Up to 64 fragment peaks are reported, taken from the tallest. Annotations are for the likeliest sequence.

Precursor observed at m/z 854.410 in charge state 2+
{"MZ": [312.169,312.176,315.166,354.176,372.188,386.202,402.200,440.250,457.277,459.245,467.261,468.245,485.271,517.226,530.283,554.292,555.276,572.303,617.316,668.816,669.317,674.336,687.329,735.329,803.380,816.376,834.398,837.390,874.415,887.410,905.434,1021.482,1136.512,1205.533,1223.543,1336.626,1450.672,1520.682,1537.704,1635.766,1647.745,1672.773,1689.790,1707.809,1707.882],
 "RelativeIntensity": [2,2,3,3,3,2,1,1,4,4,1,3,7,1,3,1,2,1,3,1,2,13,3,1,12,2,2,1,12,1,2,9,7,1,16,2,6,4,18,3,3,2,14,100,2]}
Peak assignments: 312.18 -> y2; 315.17 -> int. SNL; 354.18 -> b4-H2O; 372.19 -> b4; 402.20 -> int. SNLS; 457.28 -> a5; 459.25 -> y3; 467.26 -> b5-H2O; 468.25 -> b5-NH3; 485.27 -> b5; 530.28 -> y4; 554.29 -> b6-H2O; 555.28 -> b6-NH3; 572.30 -> b6; 617.32 -> y5; 668.82 -> y12^2; 669.32 -> b7-H2O; 674.34 -> y6; 687.33 -> b7; 803.38 -> y7; 834.40 -> b8; 874.42 -> y8; 905.43 -> b9; 1021.48 -> y9; 1136.51 -> y10; 1205.53 -> y11-H2O; 1223.54 -> y11; 1336.63 -> y12; 1450.67 -> y13; 1520.68 -> y14-NH3; 1537.70 -> y14; 1707.81 -> parent
Candidate: AVSNLSDFAEGSAFHR (prob. 0.99)
PTMs: none | Calculated monoisotopic mass: 1706.8012 Da | Protein match: 2-oxoglutarate dehydrogenase E1 component (sucA, A0A0H3C4B5) | Residues whose order the peaks leave open: A1-V2, H15-R16

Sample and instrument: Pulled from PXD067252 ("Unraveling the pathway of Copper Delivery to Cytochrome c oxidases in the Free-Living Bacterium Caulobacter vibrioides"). Organism(s): Caulobacter vibrioides NA1000. Conditions of this sample: strain: NA1000; material: whole cells. Digestion enzyme: trypsin. Run on timsTOF Pro.